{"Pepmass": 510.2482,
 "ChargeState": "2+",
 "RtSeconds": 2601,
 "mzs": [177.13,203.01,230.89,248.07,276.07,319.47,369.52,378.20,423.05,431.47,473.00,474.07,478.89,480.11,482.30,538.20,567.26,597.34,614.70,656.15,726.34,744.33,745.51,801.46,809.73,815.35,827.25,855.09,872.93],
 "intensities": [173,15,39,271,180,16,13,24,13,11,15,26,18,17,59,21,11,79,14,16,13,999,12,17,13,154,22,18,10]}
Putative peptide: [Carbamidomethyl]-FAFDYATK (prob. 75%)
Fragment matches: 744.33 y6, 248.07 y2 or a2, 276.07 b2, 177.13 a1, 815.35 y7, 597.34 y5, 482.30 y4, 538.20 b4, 745.51 y6 M+1

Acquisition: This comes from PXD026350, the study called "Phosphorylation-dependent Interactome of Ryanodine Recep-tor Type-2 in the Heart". The sample analysed here came from Mus musculus. The sample: material: heart ventricle lysate. The digest was prepared with trypsin. The instrument was LTQ Orbitrap Discovery, and the fragmentation method was CID. Fragment m/z values are accurate only to about 0.5.